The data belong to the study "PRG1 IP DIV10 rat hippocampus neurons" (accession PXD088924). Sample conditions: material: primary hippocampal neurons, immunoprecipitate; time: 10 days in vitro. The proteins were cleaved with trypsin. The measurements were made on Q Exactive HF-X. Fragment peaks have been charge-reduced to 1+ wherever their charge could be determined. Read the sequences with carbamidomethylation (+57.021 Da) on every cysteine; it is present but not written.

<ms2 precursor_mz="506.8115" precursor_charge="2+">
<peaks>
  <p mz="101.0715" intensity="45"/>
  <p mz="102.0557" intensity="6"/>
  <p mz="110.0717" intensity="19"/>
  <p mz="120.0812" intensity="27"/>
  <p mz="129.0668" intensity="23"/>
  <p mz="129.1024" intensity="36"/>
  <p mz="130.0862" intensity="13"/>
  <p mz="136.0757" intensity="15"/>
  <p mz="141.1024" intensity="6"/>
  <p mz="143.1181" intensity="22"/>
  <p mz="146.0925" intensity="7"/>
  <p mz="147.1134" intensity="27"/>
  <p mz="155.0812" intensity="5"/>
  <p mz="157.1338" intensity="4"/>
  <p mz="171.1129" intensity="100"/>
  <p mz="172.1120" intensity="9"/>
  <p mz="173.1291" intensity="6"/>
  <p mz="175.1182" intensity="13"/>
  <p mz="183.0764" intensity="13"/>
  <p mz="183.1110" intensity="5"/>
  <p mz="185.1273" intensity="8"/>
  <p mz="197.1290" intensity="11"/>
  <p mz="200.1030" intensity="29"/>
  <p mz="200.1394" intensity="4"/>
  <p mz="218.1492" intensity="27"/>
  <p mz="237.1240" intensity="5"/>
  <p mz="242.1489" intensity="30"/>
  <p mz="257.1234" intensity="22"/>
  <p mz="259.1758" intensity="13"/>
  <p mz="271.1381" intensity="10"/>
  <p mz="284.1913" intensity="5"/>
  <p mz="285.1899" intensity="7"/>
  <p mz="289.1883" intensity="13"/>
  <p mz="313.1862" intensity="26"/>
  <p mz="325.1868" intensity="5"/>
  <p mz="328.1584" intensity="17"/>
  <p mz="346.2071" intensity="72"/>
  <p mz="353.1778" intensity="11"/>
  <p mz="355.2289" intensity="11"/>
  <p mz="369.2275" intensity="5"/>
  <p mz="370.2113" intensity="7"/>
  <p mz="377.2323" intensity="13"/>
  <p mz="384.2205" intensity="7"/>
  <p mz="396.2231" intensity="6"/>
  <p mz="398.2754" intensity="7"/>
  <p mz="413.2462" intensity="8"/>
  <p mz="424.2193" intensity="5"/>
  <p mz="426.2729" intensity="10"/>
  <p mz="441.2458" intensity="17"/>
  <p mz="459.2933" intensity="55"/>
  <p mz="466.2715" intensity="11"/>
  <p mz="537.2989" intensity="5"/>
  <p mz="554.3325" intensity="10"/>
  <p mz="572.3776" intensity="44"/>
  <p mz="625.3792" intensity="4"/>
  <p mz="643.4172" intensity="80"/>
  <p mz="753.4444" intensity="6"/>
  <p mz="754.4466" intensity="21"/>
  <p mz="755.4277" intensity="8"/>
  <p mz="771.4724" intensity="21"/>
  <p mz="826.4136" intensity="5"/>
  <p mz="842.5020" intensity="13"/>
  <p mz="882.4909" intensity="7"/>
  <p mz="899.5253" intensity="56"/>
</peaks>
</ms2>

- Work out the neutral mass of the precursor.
  1011.608 Da. Working: subtract the proton mass 1.00728 from the m/z, then multiply by 2.

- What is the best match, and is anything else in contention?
  #1 LGAQALLGAAK - 99%

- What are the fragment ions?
  171.1129: b2 | 643.4172: y7 | 346.2071: y4 | 899.5253: y10 | 459.2933: y5 | 101.0715: immonium Q | 572.3776: y6 | 129.1024: y1-H2O | 242.1489: b3 | 200.1030: int(AQ) | 147.1134: y1 | 218.1492: y2 | 313.1862: int(QAL) | 129.0668: int(GA) | 143.1181: a2 | 257.1234: int(GAQ) | 771.4724: y8 | 754.4466: y8-NH3 | 441.2458: b5 | 130.0862: y1-NH3 | 842.5020: y9 | 289.1883: y3 | 353.1778: b4-NH3 | 426.2729: int(QALL) | 271.1381: int(AQA) | 554.3325: b6 | 413.2462: y9-NH3++ | 185.1273: int(AL) | 370.2113: b4 | 882.4909: y10-NH3 | 537.2989: b6-NH3 | 424.2193: b5-NH3 | 200.1394: y2-H2O | 157.1338: int(AL-CO)

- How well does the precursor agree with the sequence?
  A theoretical m/z of 506.8111 puts the error at +0.8 ppm.